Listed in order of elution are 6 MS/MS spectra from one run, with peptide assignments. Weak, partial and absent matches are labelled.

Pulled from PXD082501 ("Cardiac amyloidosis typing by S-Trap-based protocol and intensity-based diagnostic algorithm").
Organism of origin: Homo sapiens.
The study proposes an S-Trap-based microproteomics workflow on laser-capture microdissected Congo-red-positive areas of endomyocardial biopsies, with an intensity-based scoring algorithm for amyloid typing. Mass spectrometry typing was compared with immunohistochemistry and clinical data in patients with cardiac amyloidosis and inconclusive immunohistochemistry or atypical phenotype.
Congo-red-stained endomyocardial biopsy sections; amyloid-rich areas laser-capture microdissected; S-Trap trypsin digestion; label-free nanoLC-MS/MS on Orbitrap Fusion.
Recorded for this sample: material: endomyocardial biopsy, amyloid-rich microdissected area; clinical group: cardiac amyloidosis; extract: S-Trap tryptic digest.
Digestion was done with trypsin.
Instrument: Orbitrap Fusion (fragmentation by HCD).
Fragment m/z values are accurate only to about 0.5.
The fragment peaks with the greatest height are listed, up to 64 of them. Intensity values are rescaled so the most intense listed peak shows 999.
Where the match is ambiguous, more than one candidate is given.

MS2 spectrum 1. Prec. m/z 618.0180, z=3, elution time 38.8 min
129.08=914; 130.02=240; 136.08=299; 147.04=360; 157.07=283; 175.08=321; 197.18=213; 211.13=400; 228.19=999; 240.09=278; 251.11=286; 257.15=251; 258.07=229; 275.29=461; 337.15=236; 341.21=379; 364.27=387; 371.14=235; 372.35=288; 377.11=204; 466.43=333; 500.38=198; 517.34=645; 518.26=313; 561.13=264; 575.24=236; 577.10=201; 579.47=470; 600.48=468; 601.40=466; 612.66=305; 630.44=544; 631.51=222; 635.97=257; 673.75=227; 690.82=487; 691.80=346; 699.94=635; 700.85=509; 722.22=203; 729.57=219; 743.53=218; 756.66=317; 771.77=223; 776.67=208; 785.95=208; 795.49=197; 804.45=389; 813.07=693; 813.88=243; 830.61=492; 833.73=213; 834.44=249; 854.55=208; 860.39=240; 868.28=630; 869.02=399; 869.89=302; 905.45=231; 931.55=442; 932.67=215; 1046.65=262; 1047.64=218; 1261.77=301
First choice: VQLLHSQN[+0.9840]TSLINQKK
Estimated probability: 95%
Modifications: deamidation on N8; Formula: C80H138N24O26; Calculated monoisotopic mass: 1851.0214 Da; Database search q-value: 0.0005; Stretches of unproven order: V1-Q2, S6-Q7, N13-Q14
Peak labels: 147.04 (y1) | 275.29 (y2) | 517.34 (y4) | 630.44 (y5) | 743.53 (y6) | 372.35 (y6++) | 830.61 (y7) | 931.55 (y8) | 466.43 (y8++) | 1046.65 (y9) | 1261.77 (y11) | 699.94 (y12++) | 756.66 (y13++) | 813.07 (y14++) | 228.19 (b2) | 341.21 (b3) | 257.15 (y2-H2O) | 500.38 (y4-NH3) | 211.13 (b2-NH3) | 932.67 (y8 iso1) | 1047.64 (y9 iso1)

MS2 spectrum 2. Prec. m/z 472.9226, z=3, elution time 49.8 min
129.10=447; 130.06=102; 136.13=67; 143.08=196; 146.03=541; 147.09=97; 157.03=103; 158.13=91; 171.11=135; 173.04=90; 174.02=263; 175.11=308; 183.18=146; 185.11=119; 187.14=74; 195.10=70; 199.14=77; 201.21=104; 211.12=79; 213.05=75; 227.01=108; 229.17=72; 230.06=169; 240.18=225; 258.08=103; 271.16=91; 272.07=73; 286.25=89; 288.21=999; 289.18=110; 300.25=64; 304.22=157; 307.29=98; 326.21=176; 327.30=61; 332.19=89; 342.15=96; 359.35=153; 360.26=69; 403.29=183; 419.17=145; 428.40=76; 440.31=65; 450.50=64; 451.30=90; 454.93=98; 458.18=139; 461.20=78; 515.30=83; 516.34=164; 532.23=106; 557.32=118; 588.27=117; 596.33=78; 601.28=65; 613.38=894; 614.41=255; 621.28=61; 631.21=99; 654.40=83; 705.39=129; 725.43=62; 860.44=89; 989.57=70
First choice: VAEKEGW[+3.9949]PLDIR
Estimated probability: 90%
Modifications: oxidation to kynurenine on W7; Formula: C63H101N17O20; Calculated monoisotopic mass: 1415.7409 Da; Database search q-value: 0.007; Stretches of unproven order: V1-A2, G6-W7
Peak labels: 175.11 (y1) | 288.21 (y2) | 403.29 (y3) | 516.34 (y4) | 613.38 (y5) | 307.29 (y5++) | 860.44 (y7) | 989.57 (y8) | 171.11 (b2) | 300.25 (b3) | 428.40 (b4) | 557.32 (b5) | 451.30 (b8++) | 271.16 (y2-NH3) | 143.08 (a2)

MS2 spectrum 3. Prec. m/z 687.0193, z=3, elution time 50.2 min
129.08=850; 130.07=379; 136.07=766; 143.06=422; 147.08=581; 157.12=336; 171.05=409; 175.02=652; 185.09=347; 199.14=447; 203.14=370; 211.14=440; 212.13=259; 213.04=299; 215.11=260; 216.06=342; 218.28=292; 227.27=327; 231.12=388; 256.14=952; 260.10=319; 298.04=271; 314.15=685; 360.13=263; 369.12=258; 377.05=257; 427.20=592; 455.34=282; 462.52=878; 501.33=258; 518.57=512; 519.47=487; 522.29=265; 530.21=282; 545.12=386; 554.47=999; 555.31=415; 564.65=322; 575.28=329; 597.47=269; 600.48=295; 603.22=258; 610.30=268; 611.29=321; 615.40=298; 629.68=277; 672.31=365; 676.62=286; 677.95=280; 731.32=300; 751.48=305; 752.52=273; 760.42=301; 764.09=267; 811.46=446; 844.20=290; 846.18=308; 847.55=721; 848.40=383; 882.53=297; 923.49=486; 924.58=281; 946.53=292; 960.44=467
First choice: AALITEEN[+0.9840]QQLSYEHIAK
Estimated probability: 60%
Other contenders: AALITEENQQ[+0.9840]LSYEHIAK - 20%; AALITEENQ[+0.9840]QLSYEHIAK - 15%
The peaks do not settle the modification site.
Peak labels (top candidate): 147.08 (y1) | 760.42 (y6) | 847.55 (y7) | 960.44 (y8) | 545.12 (y9++) | 731.32 (y12++) | 846.18 (y14++) | 143.06 (b2) | 256.14 (b3) | 369.12 (b4) | 129.08 (y1-H2O) | 136.07 (imm(Y)) | 848.40 (y7 iso1)

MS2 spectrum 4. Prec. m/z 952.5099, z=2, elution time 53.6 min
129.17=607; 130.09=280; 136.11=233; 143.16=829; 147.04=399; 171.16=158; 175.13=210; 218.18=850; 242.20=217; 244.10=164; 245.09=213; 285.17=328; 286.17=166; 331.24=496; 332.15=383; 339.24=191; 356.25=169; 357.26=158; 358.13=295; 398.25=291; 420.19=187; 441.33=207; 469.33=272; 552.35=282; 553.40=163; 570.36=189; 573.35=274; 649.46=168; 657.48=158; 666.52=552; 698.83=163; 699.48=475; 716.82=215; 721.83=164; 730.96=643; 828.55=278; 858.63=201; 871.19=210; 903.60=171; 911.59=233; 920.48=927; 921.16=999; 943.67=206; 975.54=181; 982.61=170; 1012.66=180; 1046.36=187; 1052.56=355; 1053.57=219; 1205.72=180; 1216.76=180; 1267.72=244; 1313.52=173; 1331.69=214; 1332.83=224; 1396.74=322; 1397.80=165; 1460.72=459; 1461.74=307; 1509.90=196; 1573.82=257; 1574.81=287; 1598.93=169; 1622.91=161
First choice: VK[+14.0157]NLTEEM[+15.9949]AGLDEIIAK
Estimated probability: 85%
Modifications: methylation on K2 and oxidation on M8; Formula: C82H142N20O29S; Calculated monoisotopic mass: 1902.9972 Da; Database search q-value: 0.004; Stretches of unproven order: V1-K2, G10-L11
Peak labels: 147.04 (y1) | 218.18 (y2) | 331.24 (y3) | 573.35 (y5) | 858.63 (y8) | 1205.72 (y11) | 242.20 (b2) | 356.25 (b3) | 469.33 (b4) | 570.36 (b5) | 699.48 (b6) | 828.55 (b7) | 975.54 (b8) | 1216.76 (b11) | 1331.69 (b12) | 666.52 (b12++) | 1460.72 (b13) | 730.96 (b13++) | 1573.82 (b14) | 129.17 (y1-H2O) | 911.59 (y9-H2O) | 339.24 (b3-NH3) | 552.35 (b5-H2O) | 441.33 (a4) | 943.67 (precursor-H2O++) | 1332.83 (b12 iso1) | 1461.74 (b13 iso1) | 1574.81 (b14 iso1)

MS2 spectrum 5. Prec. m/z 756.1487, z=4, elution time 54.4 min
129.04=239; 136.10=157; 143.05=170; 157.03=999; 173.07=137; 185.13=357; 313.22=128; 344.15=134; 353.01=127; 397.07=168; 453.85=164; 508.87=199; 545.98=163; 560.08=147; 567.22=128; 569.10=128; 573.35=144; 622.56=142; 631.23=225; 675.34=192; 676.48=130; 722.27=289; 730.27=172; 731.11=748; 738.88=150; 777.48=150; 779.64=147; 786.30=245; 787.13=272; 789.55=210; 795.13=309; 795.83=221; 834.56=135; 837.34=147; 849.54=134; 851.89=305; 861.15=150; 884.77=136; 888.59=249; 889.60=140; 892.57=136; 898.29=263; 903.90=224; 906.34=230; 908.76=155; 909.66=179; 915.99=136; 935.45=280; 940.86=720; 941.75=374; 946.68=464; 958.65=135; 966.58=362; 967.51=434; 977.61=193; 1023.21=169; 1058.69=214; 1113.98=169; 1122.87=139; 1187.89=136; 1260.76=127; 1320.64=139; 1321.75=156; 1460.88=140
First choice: not identified

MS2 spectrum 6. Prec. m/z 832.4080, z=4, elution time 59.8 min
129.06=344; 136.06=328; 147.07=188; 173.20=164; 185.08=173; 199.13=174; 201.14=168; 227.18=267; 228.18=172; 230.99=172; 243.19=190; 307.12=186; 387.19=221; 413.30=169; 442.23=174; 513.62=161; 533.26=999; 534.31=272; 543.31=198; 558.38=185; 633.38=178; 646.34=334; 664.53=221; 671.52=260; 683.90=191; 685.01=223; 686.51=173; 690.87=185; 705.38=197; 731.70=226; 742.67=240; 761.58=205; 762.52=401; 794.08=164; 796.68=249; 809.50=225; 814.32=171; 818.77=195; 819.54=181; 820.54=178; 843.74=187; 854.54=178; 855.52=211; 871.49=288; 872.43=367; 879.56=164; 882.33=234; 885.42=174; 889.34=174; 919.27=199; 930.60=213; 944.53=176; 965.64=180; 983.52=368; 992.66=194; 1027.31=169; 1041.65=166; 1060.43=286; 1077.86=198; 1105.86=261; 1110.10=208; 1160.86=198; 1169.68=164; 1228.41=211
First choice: AM[+15.9949]KDGVHDIPEDAQLETAENSSVIIIPEC[+57.0215]K isolated at M+1
Estimated probability: 80%
Other contenders: AMKDGVHDIP[+15.9949]EDAQLETAENSSVIIIPEC[+57.0215]K isolated at M+1 - 5%
The peaks do not settle the modification site.
Peak labels (top candidate): 147.07 (y1) | 307.12 (y2) | 533.26 (y4) | 646.34 (y5) | 872.43 (y7) | 983.52 (b9) | 762.52 (b14++) | 129.06 (y1-H2O) | 854.54 (y7-H2O) | 855.52 (y7-NH3) | 1041.65 (y9-NH3) | 201.14 (b2-H2O) | 818.77 (b15++ or b23+++) | 534.31 (y4 iso1)